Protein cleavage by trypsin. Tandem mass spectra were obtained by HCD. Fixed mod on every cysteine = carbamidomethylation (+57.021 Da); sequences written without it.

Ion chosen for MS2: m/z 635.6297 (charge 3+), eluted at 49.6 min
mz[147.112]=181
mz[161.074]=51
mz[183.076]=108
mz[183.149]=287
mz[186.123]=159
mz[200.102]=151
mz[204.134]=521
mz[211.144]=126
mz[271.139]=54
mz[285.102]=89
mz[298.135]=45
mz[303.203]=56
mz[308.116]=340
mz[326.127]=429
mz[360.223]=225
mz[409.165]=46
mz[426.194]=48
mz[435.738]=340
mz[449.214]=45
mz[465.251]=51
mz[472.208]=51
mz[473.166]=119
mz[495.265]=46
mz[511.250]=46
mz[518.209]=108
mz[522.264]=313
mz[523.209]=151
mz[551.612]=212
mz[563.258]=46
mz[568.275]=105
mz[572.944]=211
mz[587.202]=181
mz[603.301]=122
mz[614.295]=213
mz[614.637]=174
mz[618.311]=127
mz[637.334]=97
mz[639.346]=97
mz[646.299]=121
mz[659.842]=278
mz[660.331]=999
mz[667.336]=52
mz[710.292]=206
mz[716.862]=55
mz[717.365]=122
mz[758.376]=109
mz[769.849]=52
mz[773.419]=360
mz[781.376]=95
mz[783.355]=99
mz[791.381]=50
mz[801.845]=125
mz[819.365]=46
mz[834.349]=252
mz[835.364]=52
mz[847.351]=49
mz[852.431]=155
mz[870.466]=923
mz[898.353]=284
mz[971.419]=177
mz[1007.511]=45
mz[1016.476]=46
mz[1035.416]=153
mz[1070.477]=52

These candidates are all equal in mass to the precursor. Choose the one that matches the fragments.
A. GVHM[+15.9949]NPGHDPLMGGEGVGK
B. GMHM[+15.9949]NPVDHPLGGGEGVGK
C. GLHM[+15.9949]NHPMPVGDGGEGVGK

It is B, GMHM[+15.9949]NPVDHPLGGGEGVGK. The number of matched b and y ions is 6 for A, 19 for B and 6 for C.

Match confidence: 98%
Fragment assignments:
147.112,y1
161.074,a2
183.149,internal PL-CO
186.123,y2-H2O
204.134,y2
211.144,internal PL
285.102,b5-H2O²⁺
298.135,a3
303.203,y3
308.116,b3-H2O
326.127,b3
360.223,y4
409.165,b4-CH4SO
435.738,y10²⁺
449.214,internal PVDH
473.166,b4
495.265,y11-H2O²⁺
511.250,internal PLGGGE
518.209,b9²⁺
523.209,b5-CH4SO
572.944,y17³⁺
587.202,b5
603.301,y7
614.295,precursor-CH4SO³⁺
659.842,y14²⁺
660.331,y8
716.862,y15²⁺
773.419,y9
781.376,y16-H2O²⁺
801.845,b16²⁺
834.349,b8-CH4SO
870.466,y10
898.353,b8
971.419,b9-CH4SO
1007.511,y11
1035.416,b9